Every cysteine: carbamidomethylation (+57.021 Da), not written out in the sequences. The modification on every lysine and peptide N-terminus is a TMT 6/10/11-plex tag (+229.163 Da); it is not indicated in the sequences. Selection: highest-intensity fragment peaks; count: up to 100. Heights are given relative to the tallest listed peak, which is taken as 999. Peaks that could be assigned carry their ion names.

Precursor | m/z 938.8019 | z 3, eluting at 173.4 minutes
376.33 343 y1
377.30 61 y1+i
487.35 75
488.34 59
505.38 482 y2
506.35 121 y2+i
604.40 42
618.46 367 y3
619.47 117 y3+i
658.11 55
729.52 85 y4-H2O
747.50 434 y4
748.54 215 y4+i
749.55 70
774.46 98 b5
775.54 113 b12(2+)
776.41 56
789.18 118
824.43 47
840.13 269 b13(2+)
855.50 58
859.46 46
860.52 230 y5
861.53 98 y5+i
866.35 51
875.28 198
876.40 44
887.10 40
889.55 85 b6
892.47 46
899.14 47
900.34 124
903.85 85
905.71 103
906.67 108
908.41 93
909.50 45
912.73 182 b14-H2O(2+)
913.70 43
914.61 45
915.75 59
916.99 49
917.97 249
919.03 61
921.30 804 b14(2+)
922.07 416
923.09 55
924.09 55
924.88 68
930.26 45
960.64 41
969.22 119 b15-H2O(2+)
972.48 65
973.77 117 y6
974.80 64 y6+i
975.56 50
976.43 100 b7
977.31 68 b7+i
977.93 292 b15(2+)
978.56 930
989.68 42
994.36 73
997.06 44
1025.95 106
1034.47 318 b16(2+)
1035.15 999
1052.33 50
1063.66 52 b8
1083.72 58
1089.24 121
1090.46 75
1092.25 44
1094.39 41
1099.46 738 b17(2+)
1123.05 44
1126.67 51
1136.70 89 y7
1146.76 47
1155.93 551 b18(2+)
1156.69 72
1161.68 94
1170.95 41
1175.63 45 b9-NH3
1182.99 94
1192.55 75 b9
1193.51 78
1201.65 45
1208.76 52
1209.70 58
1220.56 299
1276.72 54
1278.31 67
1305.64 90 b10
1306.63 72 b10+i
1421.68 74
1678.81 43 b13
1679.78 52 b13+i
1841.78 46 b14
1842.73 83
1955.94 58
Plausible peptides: {"SNEDVN(+0.98)SSELDEEYLIELEK": "75%", "SN(+0.98)EDVNSSELDEEYLIELEK": "20%"}
Positional isomers that this scan does not fully resolve.
Taxon: Homo sapiens | Precursor neutral mass: 2813.384 Da

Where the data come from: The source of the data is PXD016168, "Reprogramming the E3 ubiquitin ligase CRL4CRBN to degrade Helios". The sample is from Homo sapiens. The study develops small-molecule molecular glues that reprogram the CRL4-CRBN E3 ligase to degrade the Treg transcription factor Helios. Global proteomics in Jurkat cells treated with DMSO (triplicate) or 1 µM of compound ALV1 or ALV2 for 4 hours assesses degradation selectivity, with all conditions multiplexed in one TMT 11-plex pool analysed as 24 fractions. Sample conditions: run type: fraction series; strain: Jurkat; material: cells; health: T-cell acute lymphoblastic leukemia cell line; time: 4 hours; tmt channels: vehicle (DMSO) x3, ALV1 1 µM, ALV2 1 µM; fraction: 23. Protease for the digest: trypsin. These are CID spectra acquired on Orbitrap Fusion Lumos. The fragment scans are low resolution (about ±0.5 m/z).